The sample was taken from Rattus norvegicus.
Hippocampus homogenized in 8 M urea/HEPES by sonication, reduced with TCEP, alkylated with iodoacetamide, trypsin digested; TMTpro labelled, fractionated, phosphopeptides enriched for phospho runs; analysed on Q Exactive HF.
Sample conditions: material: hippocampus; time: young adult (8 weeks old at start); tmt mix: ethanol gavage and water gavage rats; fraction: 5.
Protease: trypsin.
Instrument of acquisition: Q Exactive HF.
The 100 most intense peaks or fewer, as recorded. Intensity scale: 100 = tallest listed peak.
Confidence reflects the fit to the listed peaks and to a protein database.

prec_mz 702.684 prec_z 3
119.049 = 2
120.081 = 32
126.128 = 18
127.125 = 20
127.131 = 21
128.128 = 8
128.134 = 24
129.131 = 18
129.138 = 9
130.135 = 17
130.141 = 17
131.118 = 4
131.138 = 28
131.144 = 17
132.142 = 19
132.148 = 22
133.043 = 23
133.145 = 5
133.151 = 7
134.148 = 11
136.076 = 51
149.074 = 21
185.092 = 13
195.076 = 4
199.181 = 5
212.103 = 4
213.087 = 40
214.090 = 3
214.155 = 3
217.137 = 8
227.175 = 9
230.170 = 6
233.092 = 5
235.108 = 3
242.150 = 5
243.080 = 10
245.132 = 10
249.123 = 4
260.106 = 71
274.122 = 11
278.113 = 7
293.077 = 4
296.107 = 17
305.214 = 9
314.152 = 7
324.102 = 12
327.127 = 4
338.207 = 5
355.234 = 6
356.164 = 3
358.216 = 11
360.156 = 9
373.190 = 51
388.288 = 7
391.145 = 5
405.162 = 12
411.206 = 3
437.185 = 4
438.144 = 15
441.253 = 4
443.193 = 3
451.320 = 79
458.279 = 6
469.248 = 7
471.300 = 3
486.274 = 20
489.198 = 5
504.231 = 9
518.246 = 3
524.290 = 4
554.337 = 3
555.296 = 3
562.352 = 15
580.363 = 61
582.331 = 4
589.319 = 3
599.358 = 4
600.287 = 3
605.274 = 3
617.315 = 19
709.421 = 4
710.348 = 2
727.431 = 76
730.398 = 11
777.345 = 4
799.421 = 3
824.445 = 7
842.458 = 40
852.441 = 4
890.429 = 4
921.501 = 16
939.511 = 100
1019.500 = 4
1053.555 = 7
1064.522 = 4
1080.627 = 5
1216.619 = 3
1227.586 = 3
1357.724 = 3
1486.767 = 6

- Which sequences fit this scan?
  - MQLIMLC(cam)YNPDFEK(tmtpro) [99%]

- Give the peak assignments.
  939.511  y5
451.320  y1
727.431  y3
260.106  b2
580.363  y2
136.076  imm Y
373.190  b3
213.087  int PD
842.458  y4
120.081  imm F
131.138  reporter
128.134  reporter
133.043  imm C(cam)
132.148  reporter
127.131  reporter
486.274  b4
127.125  reporter
132.142  reporter
617.315  b5
129.131  reporter
126.128  reporter
296.107  int C(cam)Y-CO
130.135  reporter
131.144  reporter
130.141  reporter
921.501  y5-H2O
438.144  int C(cam)YN
562.352  y2-H2O
185.092  int PD-CO
324.102  int C(cam)Y
405.162  int MLC(cam)
358.216  int LIM
274.122  int LC(cam)
134.148  reporter
730.398  b6
243.080  b2-NH3
245.132  int IM
129.138  reporter
227.175  int LI
360.156  int PDF
305.214  cleaved tag
128.128  reporter
217.137  int IM-CO
469.248  b4-NH3
278.113  int YN
133.151  reporter
1053.555  y6
824.445  y4-H2O
355.234  int QLI
458.279  a4
489.198  int PDFE
242.150  int QL
199.181  int LI-CO
133.145  reporter
709.421  y3-H2O
212.103  int NP
890.429  b7
437.185  int LC(cam)Y
356.164  b3-NH3
589.319  a5
471.300  int LIML
214.090  int PD+i
214.155  int QL-CO
1216.619  y7
600.287  b5-NH3
518.246  int IMLC(cam)

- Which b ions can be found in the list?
  b2, b3, b4, b5, b6 and b7.

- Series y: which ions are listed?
  y1, y2, y3, y4, y5, y6 and y7.

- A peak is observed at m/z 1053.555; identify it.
  The signal at m/z 1053.555 corresponds to y6, namely the last 6 residues (NPDFEK), charge 1+.